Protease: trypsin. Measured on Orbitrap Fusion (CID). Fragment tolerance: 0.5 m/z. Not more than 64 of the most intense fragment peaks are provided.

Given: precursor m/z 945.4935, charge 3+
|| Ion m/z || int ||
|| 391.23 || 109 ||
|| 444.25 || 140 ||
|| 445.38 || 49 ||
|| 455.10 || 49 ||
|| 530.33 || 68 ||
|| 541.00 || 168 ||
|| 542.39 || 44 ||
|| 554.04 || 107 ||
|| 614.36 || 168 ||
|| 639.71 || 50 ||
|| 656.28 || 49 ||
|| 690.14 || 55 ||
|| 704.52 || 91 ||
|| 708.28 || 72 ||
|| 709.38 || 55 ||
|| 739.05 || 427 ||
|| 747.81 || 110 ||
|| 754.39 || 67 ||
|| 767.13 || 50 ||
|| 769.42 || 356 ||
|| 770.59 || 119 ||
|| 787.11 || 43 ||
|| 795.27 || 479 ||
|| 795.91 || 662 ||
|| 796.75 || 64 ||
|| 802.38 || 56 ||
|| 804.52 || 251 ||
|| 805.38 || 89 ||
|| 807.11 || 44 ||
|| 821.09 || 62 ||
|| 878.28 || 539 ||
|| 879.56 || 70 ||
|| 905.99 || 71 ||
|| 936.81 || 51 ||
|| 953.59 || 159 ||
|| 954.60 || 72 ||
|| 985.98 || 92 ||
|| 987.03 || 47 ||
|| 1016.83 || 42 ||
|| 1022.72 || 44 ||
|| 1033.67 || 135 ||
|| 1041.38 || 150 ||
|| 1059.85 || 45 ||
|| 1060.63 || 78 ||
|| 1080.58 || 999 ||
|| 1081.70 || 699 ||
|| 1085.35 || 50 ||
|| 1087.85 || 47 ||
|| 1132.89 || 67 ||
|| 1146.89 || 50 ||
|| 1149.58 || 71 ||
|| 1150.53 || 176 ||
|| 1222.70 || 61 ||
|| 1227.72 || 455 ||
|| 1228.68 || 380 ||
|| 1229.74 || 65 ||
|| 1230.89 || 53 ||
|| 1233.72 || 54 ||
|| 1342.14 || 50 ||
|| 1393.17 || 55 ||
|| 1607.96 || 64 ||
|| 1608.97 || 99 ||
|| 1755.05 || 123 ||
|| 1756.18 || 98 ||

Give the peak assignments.
  391.23 y3 +SER
  554.04 y4 +Y
  754.39 y6 +SL
  1080.58 y9 +PQT
  541.00 y9(2+)
  1227.72 y10 +F
  614.36 y10(2+)
  1033.67 y18(2+)
  444.25 b2 +(tmt)-TL
  656.28 b4 +PD
  769.42 b5 +L
  953.59 b7 +PS
  1149.58 b9 +PV
  704.52 b11(2+) +EE
  747.81 b12(2+) +S
  1607.96 b13 +L
  804.52 b13(2+)
  1755.05 b14 +F
  878.28 b14(2+)
  1041.38 b17(2+) +PQT
  1222.70 b20(2+) +SLY
  739.05 b12-H2O(2+)
  795.91 b13-H2O(2+)
  1022.72 a8
  445.38 b2+i
  770.59 b5+i
  954.60 b7+i
  1081.70 y9+i
  1228.68 y10+i
  1756.18 b14+i

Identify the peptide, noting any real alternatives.
(tmt)-TLPDLPSPVEESLFPQTSLYSER (secure, 99%)

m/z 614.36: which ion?
The peak at m/z 614.36 comes from y10(2+), that is, the last 10 residues (FPQTSLYSER), charge 2+.